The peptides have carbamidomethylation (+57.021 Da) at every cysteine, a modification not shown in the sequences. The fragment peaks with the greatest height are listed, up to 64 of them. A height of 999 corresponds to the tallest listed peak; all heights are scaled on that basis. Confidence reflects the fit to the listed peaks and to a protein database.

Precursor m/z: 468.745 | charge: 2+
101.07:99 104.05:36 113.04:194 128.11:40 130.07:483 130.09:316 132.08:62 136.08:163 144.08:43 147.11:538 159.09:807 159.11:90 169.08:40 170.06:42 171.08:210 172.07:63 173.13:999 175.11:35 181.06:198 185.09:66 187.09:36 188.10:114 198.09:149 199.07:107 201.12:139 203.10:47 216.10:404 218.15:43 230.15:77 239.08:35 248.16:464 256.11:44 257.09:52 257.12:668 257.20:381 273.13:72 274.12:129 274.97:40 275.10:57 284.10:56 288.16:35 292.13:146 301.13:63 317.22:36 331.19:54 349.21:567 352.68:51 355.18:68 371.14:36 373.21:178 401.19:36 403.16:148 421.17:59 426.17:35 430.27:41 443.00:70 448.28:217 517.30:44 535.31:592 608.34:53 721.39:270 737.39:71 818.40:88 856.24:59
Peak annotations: y1-NH3 = 130.09; y1 = 147.11; imm W = 159.09; int. VT-CO = 173.13; int. TT-CO = 175.11; int. TT-H2O = 185.09; a2 = 188.10; b2-H2O = 198.09; b2-NH3 = 199.07; int. VT = 201.12; int. TT = 203.10; b2 = 216.10; y2-H2O = 230.15; y2 = 248.16; int. WS-H2O = 256.11; int. NW-CO = 273.13; int. WS = 274.12; int. SVT = 288.16; int. NW = 301.13; y3-H2O = 331.19; y3 = 349.21; y6-NH3 2+ = 352.68; y4-H2O = 430.27; y4 = 448.28; y5-H2O = 517.30; y5 = 535.31; y6 = 721.39; y7-NH3 = 818.40
Rank 1: TNWSVTTK (0.99)
Molecular formula: C41H65N11O14
Theoretical neutral mass: 935.4712 Da
Bond coverage: 6 of 7
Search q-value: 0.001
Protein: TonB-dependent receptor (HMPREF9195_01550, A0AA87NL83)
Location: 146-153
Observed mass: 935.475 Da

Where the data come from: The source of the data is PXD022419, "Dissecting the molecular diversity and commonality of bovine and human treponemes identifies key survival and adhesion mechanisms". Recorded for this sample: material: cell pellet. Enzyme: trypsin. Acquired on Q Exactive.